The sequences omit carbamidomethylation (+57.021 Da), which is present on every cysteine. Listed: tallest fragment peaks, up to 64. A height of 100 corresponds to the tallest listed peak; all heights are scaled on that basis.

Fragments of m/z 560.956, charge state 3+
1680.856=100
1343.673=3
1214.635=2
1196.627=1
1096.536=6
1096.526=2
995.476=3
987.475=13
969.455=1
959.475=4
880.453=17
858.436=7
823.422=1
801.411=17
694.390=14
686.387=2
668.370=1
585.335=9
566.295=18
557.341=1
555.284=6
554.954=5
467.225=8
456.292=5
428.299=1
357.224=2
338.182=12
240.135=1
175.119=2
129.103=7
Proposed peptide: RISVETDGEKVEYR [firm, 99%]
Mods: none
Molecular formula: C71H117N21O26
Explained intensity: 94%
Cleavages seen: 11 of 13
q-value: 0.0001
Protein match: rRNA 2'-O-methyltransferase fibrillarin (LOC113505088, A0A7E5WRK5)
Location: 128-141
Precursor neutral mass: 1679.846 Da
Order not fixed by the main ion series: R1-S3
Labelled peaks: {"1680.856": "parent", "566.295": "y4", "880.453": "y7", "801.411": "b7", "694.390": "y5", "987.475": "b9", "338.182": "y2", "585.335": "b5", "467.225": "y3", "858.436": "b8", "555.284": "parent-NH3³⁺", "554.954": "parent-H2O³⁺", "456.292": "b4", "959.475": "a9", "1343.673": "b12", "995.476": "y8", "1096.526": "y9", "686.387": "b6", "1214.635": "b11", "175.119": "y1", "357.224": "b3", "668.370": "b6-H2O", "969.455": "b9-H2O", "1196.627": "b11-H2O", "428.299": "a4", "557.341": "a5"}

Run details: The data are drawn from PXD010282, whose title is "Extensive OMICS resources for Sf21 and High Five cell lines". The study's record names Spodoptera frugiperda and Trichoplusia ni. Conditions of this sample: strain: High Five; material: cells; extract: tryptic peptides, high pH reversed-phase prefractionated; method: MaxQuant Andromeda peak list, HCD FTMS. Proteins were subjected to digestion with trypsin. Note that fragments of known charge are reported as if singly charged.